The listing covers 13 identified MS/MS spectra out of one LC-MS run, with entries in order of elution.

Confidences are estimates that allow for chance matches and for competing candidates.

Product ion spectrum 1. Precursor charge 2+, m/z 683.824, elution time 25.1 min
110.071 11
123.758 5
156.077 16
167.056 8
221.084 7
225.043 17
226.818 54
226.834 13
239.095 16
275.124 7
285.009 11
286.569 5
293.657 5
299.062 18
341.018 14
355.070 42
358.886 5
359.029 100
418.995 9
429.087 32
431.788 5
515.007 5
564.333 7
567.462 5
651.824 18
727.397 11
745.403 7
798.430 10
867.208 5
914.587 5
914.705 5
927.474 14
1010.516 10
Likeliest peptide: [TMTpro]-GTTYAEM[Oxidation]HH
ID confidence: 0.90
Calculated mass: 1365.6308 Da
Protein: NADH-quinone oxidoreductase subunit F (nuoF, Q6MIR7)
Annotated peaks:
mz,ion
156.077,y1
564.333,b3
727.397,b4
798.430,b5
927.474,b6
275.124,y2-H2O
1010.516,b7-CH4SO
651.824,prec-CH4SO^2
110.071,imm. H

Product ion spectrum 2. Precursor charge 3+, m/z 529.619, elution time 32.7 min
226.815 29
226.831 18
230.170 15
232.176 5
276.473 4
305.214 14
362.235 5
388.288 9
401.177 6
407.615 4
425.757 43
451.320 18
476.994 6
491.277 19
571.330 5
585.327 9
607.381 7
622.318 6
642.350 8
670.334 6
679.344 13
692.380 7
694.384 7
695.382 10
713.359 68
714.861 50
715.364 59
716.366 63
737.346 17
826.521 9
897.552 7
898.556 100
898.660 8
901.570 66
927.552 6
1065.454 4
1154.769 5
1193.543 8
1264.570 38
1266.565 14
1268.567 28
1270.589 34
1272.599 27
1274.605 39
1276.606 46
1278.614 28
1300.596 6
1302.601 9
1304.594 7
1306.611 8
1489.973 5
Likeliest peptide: [TMTpro]-GEMDK[TMTpro]NER
ID confidence: 0.90
Calculated mass: 1585.8379 Da
Protein: RNA helicase (Bd1370, Q6MN90)
Annotated peaks:
mz,ion
425.757,y4^2
362.235,b1
491.277,b2
622.318,b3
737.346,b4
585.327,b5^2
642.350,b6^2
401.177,y3-NH3
305.214,tag ion

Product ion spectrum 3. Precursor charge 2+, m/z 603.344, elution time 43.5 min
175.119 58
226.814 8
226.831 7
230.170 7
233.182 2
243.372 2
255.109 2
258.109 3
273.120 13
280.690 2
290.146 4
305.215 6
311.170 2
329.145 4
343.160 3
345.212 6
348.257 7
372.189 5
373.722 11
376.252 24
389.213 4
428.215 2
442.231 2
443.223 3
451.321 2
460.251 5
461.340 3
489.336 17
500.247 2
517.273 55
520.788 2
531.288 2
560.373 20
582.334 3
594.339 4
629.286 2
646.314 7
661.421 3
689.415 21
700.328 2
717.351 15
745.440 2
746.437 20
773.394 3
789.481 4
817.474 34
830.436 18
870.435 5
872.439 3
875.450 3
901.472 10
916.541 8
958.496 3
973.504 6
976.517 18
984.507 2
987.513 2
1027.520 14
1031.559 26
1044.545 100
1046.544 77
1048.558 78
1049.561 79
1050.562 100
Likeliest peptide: [TMTpro]-ALAEGAVDR
ID confidence: 0.99
Calculated mass: 1204.6736 Da
Protein: Putative Zn-dependent protease (tldD, Q6MPA1)
Annotated peaks:
mz,ion
175.119,y1
290.146,y2
389.213,y3
460.251,y4
517.273,y5
646.314,y6
717.351,y7
830.436,y8
376.252,b1
489.336,b2
560.373,b3
689.415,b4
746.437,b5
817.474,b6
916.541,b7
1031.559,b8
273.120,y2-NH3
372.189,y3-NH3
443.223,y4-NH3
500.247,y5-NH3
629.286,y6-NH3
700.328,y7-NH3
348.257,a1
461.340,a2
661.421,a4
789.481,a6
594.339,prec-H2O^2
258.109,internal-AEG
329.145,internal-AEGA
343.160,internal-GAVD
305.215,tag ion

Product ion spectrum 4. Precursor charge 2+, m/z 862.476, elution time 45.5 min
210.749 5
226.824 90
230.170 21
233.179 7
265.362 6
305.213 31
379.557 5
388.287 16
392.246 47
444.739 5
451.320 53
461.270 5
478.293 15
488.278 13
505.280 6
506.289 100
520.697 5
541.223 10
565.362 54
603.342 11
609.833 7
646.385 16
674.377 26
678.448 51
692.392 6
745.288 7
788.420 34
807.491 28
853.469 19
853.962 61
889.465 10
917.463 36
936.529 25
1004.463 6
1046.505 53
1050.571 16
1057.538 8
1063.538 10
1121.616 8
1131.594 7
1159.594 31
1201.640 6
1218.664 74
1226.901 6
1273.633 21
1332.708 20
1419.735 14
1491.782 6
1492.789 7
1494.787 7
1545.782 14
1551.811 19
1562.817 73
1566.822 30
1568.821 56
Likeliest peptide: [TMTpro]-SNPANEELNK[TMTpro]
ID confidence: 0.99
Calculated mass: 1722.9398 Da
Protein: Cytochrome c domain-containing protein (Bd1159, Q6MNS8)
Annotated peaks:
mz,ion
451.320,y1
565.362,y2
678.448,y3
807.491,y4
936.529,y5
1050.571,y6
1121.616,y7
1218.664,y8
609.833,y8^2
1332.708,y9
392.246,b1
506.289,b2
603.342,b3
674.377,b4
788.420,b5
917.463,b6
1046.505,b7
1159.594,b8
1273.633,b9
1201.640,y8-NH3
488.278,b2-H2O
478.293,a2
646.385,a4
889.465,a6
1131.594,a8
853.469,prec-H2O^2
853.962,prec-NH3^2
541.223,internal-PANEE
305.213,tag ion

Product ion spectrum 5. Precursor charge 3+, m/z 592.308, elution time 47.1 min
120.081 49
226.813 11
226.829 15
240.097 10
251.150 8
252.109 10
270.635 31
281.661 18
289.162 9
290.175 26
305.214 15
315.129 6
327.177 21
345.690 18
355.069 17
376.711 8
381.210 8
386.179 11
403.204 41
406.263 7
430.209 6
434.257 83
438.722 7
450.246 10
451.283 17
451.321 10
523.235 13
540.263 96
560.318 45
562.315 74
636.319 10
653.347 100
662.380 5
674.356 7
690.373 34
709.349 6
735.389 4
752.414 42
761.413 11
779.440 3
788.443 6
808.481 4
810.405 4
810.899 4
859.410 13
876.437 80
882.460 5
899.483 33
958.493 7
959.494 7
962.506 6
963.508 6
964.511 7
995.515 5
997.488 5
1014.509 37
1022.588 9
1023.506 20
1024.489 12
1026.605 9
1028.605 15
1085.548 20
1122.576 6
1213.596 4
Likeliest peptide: [TMTpro]-EQQADFVLHNNR
ID confidence: 0.99
Calculated mass: 1773.9083 Da
Protein: Dephospho-CoA kinase (coaE, Q6MIK8)
Annotated peaks:
mz,ion
289.162,y2
403.204,y3
540.263,y4
270.635,y4^2
653.347,y5
327.177,y5^2
752.414,y6
376.711,y6^2
899.483,y7
450.246,y7^2
1014.509,y8
1085.548,y9
1213.596,y10
434.257,b1
562.315,b2
690.373,b3
761.413,b4
876.437,b5
1023.506,b6
1122.576,b7
386.179,y3-NH3
523.235,y4-NH3
636.319,y5-NH3
735.389,y6-NH3
882.460,y7-NH3
997.488,y8-NH3
859.410,b5-NH3
406.263,a1
662.380,a3
995.515,a6
251.150,internal-LH
252.109,internal-HN
315.129,internal-QAD
120.081,imm. F
305.214,tag ion

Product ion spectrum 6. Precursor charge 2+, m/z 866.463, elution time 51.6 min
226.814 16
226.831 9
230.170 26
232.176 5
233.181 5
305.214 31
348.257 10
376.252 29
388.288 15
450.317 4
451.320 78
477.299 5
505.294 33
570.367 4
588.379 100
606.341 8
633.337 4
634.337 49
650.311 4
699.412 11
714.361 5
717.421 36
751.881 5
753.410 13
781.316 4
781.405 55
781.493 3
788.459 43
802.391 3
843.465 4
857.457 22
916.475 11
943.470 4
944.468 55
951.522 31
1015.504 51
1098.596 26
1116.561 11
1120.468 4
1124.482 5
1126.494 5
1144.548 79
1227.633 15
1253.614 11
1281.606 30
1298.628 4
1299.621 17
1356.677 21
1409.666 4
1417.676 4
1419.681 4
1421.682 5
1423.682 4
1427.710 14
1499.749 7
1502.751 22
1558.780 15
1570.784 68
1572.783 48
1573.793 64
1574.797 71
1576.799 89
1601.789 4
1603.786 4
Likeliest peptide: [TMTpro]-AEEFYAEHK[TMTpro]
ID confidence: 0.99
Calculated mass: 1730.9125 Da
Protein: Nucleoside diphosphate kinase (ndk, Q6MGU4)
Annotated peaks:
mz,ion
451.320,y1
588.379,y2
717.421,y3
788.459,y4
951.522,y5
1098.596,y6
1227.633,y7
1356.677,y8
376.252,b1
505.294,b2
634.337,b3
781.405,b4
944.468,b5
1015.504,b6
1144.548,b7
1281.606,b8
570.367,y2-H2O
699.412,y3-H2O
348.257,a1
477.299,a2
606.341,a3
753.410,a4
916.475,a5
1253.614,a8
857.457,prec-H2O^2
305.214,tag ion

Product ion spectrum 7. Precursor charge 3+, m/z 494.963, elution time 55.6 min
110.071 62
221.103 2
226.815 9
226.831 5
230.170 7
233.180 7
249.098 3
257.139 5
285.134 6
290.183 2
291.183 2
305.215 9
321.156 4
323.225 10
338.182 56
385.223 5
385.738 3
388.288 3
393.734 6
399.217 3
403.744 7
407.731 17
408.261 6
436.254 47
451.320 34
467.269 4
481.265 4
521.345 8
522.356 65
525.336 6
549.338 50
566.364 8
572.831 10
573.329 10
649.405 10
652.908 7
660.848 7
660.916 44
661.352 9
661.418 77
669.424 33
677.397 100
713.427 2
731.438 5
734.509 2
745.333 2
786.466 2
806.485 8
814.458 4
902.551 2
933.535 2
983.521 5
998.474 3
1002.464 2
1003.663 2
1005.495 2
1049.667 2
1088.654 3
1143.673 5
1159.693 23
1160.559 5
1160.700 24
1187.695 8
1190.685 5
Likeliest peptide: [TMTpro]-MIQHFAK[TMTpro]
ID confidence: 0.99
Calculated mass: 1481.8674 Da
Protein: Putative methyltransferase (Bd0926, Q6MPD1)
Annotated peaks:
mz,ion
451.320,y1
522.356,y2
669.424,y3
806.485,y4
403.744,y4^2
436.254,b1
549.338,b2
677.397,b3
814.458,b4
407.731,b4^2
481.265,b5^2
399.217,b4-NH3^2
408.261,a1
521.345,a2
649.405,a3
786.466,a4
257.139,internal-HF-CO
285.134,internal-HF
110.071,imm. H
305.215,tag ion

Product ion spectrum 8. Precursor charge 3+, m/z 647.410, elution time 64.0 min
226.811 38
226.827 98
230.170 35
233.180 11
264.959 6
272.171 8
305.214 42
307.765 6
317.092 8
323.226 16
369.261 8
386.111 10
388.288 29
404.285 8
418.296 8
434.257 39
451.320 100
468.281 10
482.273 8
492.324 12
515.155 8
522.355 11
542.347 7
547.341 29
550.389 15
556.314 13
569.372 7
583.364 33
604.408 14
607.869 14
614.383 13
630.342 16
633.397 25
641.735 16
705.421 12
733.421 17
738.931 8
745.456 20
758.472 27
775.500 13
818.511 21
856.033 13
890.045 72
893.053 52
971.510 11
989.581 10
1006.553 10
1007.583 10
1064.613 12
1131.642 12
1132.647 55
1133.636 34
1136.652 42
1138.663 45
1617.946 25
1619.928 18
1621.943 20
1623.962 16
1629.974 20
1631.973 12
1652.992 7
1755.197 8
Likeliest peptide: [TMTpro]-ELWK[TMTpro]QPVK[TMTpro]
ID confidence: 0.99
Calculated mass: 1939.2077 Da
Protein: Uncharacterized protein (Bd0498, Q6MQH0)
Annotated peaks:
mz,ion
451.320,y1
550.389,y2
775.500,y4
604.408,y5^2
434.257,b1
547.341,b2
733.421,b3
583.364,b4^2
745.456,b7^2
758.472,y4-NH3
705.421,a3
641.735,prec-NH3^3
305.214,tag ion

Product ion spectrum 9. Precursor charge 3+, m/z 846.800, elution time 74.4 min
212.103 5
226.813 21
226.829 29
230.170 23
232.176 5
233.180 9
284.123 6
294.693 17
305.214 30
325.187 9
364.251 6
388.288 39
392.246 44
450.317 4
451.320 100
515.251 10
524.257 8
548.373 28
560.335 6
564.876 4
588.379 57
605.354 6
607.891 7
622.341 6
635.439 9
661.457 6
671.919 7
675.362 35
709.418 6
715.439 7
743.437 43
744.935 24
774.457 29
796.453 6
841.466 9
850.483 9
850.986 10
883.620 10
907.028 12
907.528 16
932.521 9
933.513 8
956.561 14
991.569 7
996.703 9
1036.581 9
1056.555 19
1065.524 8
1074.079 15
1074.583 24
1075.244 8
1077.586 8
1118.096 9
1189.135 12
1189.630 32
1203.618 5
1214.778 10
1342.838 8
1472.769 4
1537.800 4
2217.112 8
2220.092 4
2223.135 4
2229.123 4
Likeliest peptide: [TMTpro]-SPADMGTTMQSMLK[TMTpro]K[TMTpro]
ID confidence: 0.99
Calculated mass: 2537.3837 Da
Protein: Succinate--CoA ligase [ADP-forming] subunit alpha (sucD, Q6MGW0)
Annotated peaks:
mz,ion
451.320,y1
883.620,y2
996.703,y3
1214.778,y5
607.891,y5^2
1342.838,y6
671.919,y6^2
932.521,y11^2
1074.079,y14^2
392.246,b1
560.335,b3
675.362,b4
1065.524,b8
364.251,a1
284.123,internal-PAD
305.214,tag ion
1074.583,y14^2 13C

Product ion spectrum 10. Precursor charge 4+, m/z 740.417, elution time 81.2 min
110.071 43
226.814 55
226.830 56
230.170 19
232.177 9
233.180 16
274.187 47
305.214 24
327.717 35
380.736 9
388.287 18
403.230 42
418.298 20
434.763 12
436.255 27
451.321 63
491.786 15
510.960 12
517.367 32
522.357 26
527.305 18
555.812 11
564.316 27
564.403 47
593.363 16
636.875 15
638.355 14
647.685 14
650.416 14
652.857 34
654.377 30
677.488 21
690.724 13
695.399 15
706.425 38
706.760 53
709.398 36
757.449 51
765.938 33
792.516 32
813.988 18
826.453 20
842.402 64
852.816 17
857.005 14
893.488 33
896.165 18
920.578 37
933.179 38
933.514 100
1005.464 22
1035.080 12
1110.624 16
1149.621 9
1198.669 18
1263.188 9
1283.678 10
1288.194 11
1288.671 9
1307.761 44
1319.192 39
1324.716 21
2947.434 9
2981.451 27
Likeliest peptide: [TMTpro]-MGAYDYLTK[TMTpro]PFK[TMTpro]IDEVR
ID confidence: 0.90
Calculated mass: 2957.6506 Da
Protein: Regulator protein pilR (pilR, Q6MMW0)
Annotated peaks:
mz,ion
274.187,y2
403.230,y3
1307.761,y8
706.425,y12^3
436.255,b1
564.316,b3
842.402,b5
1005.464,b6
826.453,b9^2
852.816,b14^3
305.214,tag ion
706.760,y12^3 13C

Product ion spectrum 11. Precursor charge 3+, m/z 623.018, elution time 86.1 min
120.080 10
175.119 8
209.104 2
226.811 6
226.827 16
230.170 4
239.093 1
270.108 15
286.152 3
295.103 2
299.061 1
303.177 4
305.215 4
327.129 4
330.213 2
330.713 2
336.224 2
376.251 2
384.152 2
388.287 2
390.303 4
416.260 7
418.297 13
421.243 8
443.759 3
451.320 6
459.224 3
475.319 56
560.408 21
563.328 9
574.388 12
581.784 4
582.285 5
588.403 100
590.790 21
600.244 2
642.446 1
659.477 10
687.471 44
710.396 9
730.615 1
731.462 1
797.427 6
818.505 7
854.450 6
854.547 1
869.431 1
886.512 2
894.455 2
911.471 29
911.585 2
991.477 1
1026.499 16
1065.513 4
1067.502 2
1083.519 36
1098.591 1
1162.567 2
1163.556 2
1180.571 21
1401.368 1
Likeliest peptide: [TMTpro]-LGLVPGDGGSFFLQR
ID confidence: 0.99
Calculated mass: 1866.0324 Da
Protein: 3-hxdroxyacyl-CoA dehydrogenase (Bd2691, Q6MJS7)
Annotated peaks:
mz,ion
175.119,y1
303.177,y2
416.260,y3
563.328,y4
710.396,y5
797.427,y6
854.450,y7
911.471,y8
1026.499,y9
1083.519,y10
1180.571,y11
590.790,y11^2
418.297,b1
475.319,b2
588.403,b3
687.471,b4
286.152,y2-NH3
1065.513,y10-H2O
1162.567,y11-H2O
1163.556,y11-NH3
581.784,y11-H2O^2
390.303,a1
560.408,a3
659.477,a4
270.108,internal-PGD
327.129,internal-PGDG
384.152,internal-PGDGG
120.080,imm. F
305.215,tag ion
582.285,y11-H2O^2 13C

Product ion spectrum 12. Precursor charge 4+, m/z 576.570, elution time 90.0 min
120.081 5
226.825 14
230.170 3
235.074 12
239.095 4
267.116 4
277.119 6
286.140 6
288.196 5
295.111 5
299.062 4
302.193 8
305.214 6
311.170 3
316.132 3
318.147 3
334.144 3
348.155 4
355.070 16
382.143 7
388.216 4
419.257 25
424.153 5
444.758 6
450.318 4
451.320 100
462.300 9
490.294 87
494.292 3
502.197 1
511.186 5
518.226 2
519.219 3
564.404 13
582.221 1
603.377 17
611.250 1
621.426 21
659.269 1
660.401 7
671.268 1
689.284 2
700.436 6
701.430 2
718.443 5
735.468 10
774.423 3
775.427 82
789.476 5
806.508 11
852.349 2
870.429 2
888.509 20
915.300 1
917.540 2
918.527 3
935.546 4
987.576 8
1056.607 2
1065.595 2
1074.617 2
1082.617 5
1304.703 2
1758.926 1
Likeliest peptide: [TMTpro]-NAIGDIVSM[Oxidation]FEANGLK[TMTpro]
ID confidence: 0.99
Calculated mass: 2302.2488 Da
Protein: Nucleoside diphosphate kinase (ndk, Q6MGU4)
Annotated peaks:
mz,ion
451.320,y1
564.404,y2
621.426,y3
735.468,y4
806.508,y5
935.546,y6
1082.617,y7
419.257,b1
490.294,b2
603.377,b3
660.401,b4
775.427,b5
888.509,b6
987.576,b7
1074.617,b8
718.443,y4-NH3
789.476,y5-NH3
917.540,y6-H2O
918.527,y6-NH3
1065.595,y7-NH3
1056.607,b8-H2O
462.300,a2
235.074,internal-SM[Oxidation]
267.116,internal-M[Oxidation]F-CO
277.119,internal-FE
286.140,internal-IGD
295.111,internal-M[Oxidation]F
316.132,internal-VSM[Oxidation]-H2O
334.144,internal-VSM[Oxidation]
348.155,internal-FEA
382.143,internal-SM[Oxidation]F
424.153,internal-M[Oxidation]FE
511.186,internal-SM[Oxidation]FE
120.081,imm. F
305.214,tag ion

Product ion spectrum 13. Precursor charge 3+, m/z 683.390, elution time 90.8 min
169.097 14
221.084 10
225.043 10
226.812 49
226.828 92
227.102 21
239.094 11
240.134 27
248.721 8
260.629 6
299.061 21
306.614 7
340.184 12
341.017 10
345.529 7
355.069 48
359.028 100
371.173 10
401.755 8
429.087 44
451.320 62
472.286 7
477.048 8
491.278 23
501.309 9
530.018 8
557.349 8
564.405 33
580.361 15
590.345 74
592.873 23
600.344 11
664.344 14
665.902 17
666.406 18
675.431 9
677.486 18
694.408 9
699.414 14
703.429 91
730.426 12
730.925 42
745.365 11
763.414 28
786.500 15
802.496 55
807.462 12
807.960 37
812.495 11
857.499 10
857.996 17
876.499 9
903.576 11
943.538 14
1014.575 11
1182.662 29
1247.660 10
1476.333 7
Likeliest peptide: [TMTpro]-ADVIVPAAMLVQTIM[Oxidation]R
ID confidence: 0.90
Calculated mass: 2047.1494 Da
Protein: Ppx/GppA phosphatase N-terminal domain-containing protein (B9G79_13535, A0A1Z3NAN8)
Annotated peaks:
mz,ion
664.344,y5
763.414,y6
876.499,y7
491.278,b2
590.345,b3
703.429,b4
802.496,b5
472.286,y4-CH4SO
600.344,y5-CH4SO
699.414,y6-CH4SO
812.495,y7-CH4SO
943.538,y8-CH4SO
1014.575,y9-CH4SO
1182.662,y11-CH4SO
675.431,a4
240.134,internal-PAA
371.173,internal-PAAM

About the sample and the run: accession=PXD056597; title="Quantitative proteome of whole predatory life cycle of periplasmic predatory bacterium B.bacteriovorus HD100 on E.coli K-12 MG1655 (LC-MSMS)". This one is from Bdellovibrio bacteriovorus HD100. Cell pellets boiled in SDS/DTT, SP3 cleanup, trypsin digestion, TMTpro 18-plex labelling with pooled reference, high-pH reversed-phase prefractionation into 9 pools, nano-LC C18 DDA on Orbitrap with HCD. enzyme=trypsin. Instrument | Orbitrap Fusion Lumos.